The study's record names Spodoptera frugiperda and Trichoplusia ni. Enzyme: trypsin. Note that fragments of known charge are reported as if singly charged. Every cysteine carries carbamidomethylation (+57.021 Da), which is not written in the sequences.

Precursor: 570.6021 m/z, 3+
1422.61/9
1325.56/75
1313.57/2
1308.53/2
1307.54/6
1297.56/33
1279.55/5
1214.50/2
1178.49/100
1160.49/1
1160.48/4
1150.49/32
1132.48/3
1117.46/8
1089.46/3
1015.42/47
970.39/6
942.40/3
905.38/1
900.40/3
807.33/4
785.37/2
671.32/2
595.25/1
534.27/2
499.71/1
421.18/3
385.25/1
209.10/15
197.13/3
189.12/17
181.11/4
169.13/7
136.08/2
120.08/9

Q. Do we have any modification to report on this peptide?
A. No, there is none to report.

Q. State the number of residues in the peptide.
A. Its length is 15 residues.

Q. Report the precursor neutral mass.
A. 1708.784 Da, i.e. (m/z − 1.00728) × 3.

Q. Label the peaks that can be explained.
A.
  189.12 y2 +LG
  385.25 y4 +PV
  209.10 b2 +HA
  421.18 b4 +PD
  534.27 b5 +I
  671.32 b6 +H
  785.37 b7 +N
  900.40 b8 +D
  1015.42 b9 +D
  1178.49 b10 +Y
  1325.56 b11 +F
  1422.61 b12 +P
  499.71 b9-NH3²⁺
  1160.48 b10-H2O
  1307.54 b11-H2O
  1308.53 b11-NH3
  181.11 a2
  1150.49 a10
  1297.56 a11
  169.13 int PV-CO
  197.13 int PV
  120.08 immonium F
  136.08 immonium Y

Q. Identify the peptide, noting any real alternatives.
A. HAPDIHNDDYFPVLG
Confidence in the match: 99%